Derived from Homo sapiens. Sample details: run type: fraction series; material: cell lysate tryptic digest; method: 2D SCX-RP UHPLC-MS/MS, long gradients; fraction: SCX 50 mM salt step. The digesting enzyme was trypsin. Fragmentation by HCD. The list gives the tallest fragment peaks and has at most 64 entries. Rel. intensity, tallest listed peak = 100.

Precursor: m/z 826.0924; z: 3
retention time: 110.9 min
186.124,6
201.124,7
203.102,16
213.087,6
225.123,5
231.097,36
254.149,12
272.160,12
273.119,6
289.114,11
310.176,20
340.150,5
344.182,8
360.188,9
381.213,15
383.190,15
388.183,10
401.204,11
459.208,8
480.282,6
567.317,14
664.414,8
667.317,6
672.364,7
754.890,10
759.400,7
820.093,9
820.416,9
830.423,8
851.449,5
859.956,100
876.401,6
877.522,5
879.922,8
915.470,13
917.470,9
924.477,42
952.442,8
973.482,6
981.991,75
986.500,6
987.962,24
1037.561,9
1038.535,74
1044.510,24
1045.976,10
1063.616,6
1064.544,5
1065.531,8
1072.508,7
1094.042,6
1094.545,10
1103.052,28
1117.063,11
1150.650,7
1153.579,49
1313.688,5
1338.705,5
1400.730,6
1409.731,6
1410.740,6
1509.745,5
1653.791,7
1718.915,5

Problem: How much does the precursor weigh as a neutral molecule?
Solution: (m/z − 1.00728) × 3 = 2475.255 Da.

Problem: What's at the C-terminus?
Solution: Lysine, K.

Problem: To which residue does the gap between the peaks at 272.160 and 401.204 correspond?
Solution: Taking the difference yields 129.044, in agreement with glutamate (E), residue mass 129.043.

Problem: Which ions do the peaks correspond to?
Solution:
m/z 310.176: y2
m/z 381.213: y3
m/z 480.282: y4
m/z 567.317: y5
m/z 1063.616: y9
m/z 754.890: y13²⁺
m/z 1718.915: y15
m/z 859.956: y15²⁺
m/z 924.477: y16²⁺
m/z 981.991: y17²⁺
m/z 1038.535: y18²⁺
m/z 1103.052: y19²⁺
m/z 1153.579: y20²⁺
m/z 272.160: b3
m/z 401.204: b4
m/z 851.449: y15-NH3²⁺
m/z 915.470: y16-H2O²⁺
m/z 973.482: y17-NH3²⁺
m/z 1094.042: y19-H2O²⁺
m/z 1094.545: y19-NH3²⁺
m/z 254.149: b3-H2O
m/z 383.190: b4-H2O
m/z 820.093: p-H2O³⁺
m/z 820.416: p-NH3³⁺
m/z 201.124: int VT
m/z 203.102: int TE-CO
m/z 213.087: int TE-H2O
m/z 231.097: int TE
m/z 344.182: int TEL
m/z 459.208: int TELN(+0.98)

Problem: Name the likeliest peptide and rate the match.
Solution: AVTELN(+0.98)EPLSNEDRNLLSVAYK
Match confidence: 99%

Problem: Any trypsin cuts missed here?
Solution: missed=1; after R14.

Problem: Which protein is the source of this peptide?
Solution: 14-3-3 protein eta (YWHAH, Q04917), residues 29 to 50.